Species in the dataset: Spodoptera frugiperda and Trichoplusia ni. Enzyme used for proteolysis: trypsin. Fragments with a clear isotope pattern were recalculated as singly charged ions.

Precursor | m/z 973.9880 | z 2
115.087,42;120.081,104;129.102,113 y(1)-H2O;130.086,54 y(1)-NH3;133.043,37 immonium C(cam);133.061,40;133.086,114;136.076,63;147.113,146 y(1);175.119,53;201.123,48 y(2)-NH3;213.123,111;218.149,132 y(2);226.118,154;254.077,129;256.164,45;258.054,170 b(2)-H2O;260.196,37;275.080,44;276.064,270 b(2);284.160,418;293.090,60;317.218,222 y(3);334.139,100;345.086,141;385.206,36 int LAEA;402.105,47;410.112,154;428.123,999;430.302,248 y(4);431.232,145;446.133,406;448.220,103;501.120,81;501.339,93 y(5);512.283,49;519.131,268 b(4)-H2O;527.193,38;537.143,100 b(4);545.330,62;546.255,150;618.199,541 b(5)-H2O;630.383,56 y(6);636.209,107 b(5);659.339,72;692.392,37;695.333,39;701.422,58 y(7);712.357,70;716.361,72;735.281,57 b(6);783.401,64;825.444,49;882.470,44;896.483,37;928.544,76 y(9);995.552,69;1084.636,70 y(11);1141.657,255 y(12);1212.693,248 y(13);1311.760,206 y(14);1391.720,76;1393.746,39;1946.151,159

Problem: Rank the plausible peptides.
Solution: [+27.9949]-SC[+57.0215]C[+57.0215]TVVAGGVNLAEALVAK (90%)

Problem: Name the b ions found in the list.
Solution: b2, b4, b5 and b6.

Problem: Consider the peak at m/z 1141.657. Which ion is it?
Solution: That peak, m/z 1141.657, is y(12): the last 12 residues (GGVNLAEALVAK), charge 1+.

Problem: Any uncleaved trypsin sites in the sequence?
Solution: None.

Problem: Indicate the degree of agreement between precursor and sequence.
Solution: By calculation the m/z is 973.9873, which means an error of +0.7 ppm.